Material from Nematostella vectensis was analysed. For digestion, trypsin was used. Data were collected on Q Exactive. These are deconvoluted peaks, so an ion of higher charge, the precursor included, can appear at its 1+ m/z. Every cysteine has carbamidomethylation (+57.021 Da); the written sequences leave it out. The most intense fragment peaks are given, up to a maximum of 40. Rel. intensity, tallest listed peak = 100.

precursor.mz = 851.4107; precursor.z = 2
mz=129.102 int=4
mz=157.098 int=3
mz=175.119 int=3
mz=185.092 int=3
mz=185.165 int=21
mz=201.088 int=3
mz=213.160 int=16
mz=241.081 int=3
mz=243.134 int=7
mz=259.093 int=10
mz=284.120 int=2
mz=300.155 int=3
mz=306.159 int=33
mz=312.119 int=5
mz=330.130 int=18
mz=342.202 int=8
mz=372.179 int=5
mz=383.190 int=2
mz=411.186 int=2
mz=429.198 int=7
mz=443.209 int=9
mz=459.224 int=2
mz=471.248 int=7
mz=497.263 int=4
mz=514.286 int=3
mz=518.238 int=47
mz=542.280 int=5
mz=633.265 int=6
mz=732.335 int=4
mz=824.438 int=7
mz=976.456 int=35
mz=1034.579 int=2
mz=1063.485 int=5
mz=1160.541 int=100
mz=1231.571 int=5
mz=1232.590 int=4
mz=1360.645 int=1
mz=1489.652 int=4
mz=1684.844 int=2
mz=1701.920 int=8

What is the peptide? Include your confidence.
VIEEAPSPFVDPDMR
Probability: 99%

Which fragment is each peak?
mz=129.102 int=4 [?]
mz=157.098 int=3 [internal-PS-CO]
mz=175.119 int=3 [y(1)]
mz=185.092 int=3 [internal-PS]
mz=185.165 int=21 [a(2)]
mz=201.088 int=3 [internal-EA]
mz=213.160 int=16 [b(2)]
mz=241.081 int=3 [internal-EE-H2O]
mz=243.134 int=7 [internal-IE]
mz=259.093 int=10 [internal-EE]
mz=284.120 int=2 [?]
mz=300.155 int=3 [?]
mz=306.159 int=33 [y(2)]
mz=312.119 int=5 [internal-EEA-H2O]
mz=330.130 int=18 [internal-EEA]
mz=342.202 int=8 [b(3)]
mz=372.179 int=5 [internal-IEE]
mz=383.190 int=2 [?]
mz=411.186 int=2 [?]
mz=429.198 int=7 [?]
mz=443.209 int=9 [?]
mz=459.224 int=2 [internal-PFVD]
mz=471.248 int=7 [b(4)]
mz=497.263 int=4 [?]
mz=514.286 int=3 [a(5)]
mz=518.238 int=47 [y(4)]
mz=542.280 int=5 [b(5)]
mz=633.265 int=6 [y(5)]
mz=732.335 int=4 [y(6)]
mz=824.438 int=7 [?]
mz=976.456 int=35 [y(8)]
mz=1034.579 int=2 [?]
mz=1063.485 int=5 [y(9)]
mz=1160.541 int=100 [y(10)]
mz=1231.571 int=5 [y(11)]
mz=1232.590 int=4 [?]
mz=1360.645 int=1 [?]
mz=1489.652 int=4 [y(13)]
mz=1684.844 int=2 [?]
mz=1701.920 int=8 [?]

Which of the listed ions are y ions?
y1, y2, y4, y5, y6, y8, y9, y10, y11 and y13.

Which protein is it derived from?
Propionyl-CoA carboxylase alpha chain, mitochondrial (NEMVEDRAFT_v1g171935, A7SLP5), residues 274 to 288.

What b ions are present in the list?
b2, b3, b4 and b5.